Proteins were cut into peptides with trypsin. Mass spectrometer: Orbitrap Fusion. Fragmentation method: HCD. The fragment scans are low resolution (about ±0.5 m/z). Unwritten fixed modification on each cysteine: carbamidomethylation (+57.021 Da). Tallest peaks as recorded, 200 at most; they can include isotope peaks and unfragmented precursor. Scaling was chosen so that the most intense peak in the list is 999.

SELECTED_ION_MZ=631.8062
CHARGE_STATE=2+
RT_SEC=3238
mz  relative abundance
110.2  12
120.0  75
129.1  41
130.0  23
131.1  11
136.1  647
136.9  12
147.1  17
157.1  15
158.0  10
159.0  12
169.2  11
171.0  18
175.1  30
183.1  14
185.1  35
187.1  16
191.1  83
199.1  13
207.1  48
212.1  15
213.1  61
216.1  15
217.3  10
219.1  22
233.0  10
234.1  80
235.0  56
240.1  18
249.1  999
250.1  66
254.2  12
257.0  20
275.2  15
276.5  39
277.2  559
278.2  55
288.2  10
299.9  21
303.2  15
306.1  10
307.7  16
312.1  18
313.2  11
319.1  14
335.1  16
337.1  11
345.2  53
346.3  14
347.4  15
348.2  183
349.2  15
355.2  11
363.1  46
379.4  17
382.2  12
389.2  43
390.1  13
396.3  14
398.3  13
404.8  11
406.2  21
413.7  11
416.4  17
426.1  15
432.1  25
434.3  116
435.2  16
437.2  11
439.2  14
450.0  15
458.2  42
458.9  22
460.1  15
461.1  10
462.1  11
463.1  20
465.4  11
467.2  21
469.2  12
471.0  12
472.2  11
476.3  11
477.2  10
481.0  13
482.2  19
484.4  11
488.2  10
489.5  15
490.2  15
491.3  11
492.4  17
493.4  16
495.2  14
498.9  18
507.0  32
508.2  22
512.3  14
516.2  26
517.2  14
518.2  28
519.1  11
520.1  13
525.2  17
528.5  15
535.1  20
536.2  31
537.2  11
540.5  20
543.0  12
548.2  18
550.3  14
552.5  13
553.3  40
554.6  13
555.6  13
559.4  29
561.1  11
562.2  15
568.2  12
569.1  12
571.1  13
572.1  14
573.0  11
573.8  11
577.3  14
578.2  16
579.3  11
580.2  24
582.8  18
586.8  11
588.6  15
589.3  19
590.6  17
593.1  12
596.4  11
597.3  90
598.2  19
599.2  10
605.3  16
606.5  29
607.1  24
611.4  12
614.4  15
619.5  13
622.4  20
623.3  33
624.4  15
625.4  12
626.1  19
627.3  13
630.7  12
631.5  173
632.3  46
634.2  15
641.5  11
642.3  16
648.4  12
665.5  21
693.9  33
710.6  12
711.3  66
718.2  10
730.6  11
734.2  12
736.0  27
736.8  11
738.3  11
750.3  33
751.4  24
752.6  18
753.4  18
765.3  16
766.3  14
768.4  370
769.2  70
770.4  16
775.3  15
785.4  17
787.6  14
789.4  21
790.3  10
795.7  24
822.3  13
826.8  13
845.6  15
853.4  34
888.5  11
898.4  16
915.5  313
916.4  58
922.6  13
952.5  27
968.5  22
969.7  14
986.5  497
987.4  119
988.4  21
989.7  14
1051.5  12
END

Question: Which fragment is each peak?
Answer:
234.1	y2
363.1	y3
434.3	y4
597.3	y5
711.3	y6
768.4	y7
915.5	y8
458.2	y8++
986.5	y9
277.2	b2
348.2	b3
129.1	y1-H2O
345.2	y3-H2O
750.3	y7-H2O
968.5	y9-H2O
249.1	a2
120.0	imm F
136.1	imm Y
435.2	y4 isotope
598.2	y5 isotope
769.2	y7 isotope
916.4	y8 isotope
987.4	y9 isotope

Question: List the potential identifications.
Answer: LYAFGNYAESK
Estimated confidence: confident, 99%
Also possible: -

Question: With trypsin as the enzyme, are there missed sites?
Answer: Count: 0.

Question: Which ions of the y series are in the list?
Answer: y2, y3, y4, y5, y6, y7, y8 and y9.

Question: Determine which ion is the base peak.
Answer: m/z 249.1, ion a2, the first 2 residues (LY), charge 1+, minus CO.